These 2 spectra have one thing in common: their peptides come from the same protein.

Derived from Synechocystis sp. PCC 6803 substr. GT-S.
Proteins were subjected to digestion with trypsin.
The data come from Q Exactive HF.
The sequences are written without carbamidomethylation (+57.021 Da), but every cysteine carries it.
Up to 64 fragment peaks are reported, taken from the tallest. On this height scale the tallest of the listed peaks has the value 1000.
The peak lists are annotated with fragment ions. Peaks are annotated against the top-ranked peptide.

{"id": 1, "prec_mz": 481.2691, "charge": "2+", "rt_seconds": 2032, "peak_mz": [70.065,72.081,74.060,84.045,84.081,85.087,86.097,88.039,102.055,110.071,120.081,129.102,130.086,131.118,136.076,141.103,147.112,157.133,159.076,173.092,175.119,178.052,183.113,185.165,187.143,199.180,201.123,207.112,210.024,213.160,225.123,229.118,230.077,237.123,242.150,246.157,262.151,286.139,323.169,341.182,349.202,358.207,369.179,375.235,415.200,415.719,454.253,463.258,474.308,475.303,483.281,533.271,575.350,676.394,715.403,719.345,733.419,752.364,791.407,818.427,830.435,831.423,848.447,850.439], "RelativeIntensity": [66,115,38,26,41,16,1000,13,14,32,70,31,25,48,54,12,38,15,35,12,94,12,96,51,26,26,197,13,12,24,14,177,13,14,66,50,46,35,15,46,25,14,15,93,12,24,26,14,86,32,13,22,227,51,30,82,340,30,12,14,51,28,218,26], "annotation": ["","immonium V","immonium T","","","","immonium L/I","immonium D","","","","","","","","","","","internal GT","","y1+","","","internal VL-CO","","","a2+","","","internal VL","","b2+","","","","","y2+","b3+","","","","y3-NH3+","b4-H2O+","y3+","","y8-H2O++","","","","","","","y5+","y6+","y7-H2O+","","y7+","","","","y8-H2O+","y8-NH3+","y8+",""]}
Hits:
#1 LDGTTVLSR - 0.99

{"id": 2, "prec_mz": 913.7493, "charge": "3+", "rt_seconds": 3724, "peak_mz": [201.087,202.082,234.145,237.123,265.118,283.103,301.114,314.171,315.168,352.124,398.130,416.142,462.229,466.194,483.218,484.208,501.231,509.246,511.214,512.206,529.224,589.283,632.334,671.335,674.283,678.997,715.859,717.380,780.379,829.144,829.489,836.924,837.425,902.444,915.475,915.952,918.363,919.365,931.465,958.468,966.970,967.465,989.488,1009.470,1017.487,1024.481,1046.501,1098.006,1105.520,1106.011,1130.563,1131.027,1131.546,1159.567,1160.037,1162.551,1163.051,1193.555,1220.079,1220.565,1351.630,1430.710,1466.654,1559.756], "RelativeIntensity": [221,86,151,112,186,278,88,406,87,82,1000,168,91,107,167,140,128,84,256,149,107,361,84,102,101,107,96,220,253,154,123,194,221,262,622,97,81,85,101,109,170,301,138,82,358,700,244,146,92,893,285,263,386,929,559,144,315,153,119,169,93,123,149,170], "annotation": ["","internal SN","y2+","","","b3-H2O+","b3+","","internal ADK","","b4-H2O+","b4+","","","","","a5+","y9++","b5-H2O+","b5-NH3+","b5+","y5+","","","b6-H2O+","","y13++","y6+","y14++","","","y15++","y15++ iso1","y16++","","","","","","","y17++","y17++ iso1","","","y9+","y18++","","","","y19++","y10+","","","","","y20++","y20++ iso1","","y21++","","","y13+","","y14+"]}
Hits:
#1 EGNDLYN(+0.98)EMIESNVINADKPEESK - 0.98

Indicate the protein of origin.
ATP synthase subunit beta (atpD, P26527).

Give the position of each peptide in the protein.
EGNDLYNEMIESNVINADKPEESK (198-221), LDGTTVLSR (336-344).

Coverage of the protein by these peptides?
They cover 33 of 483 residues (7%).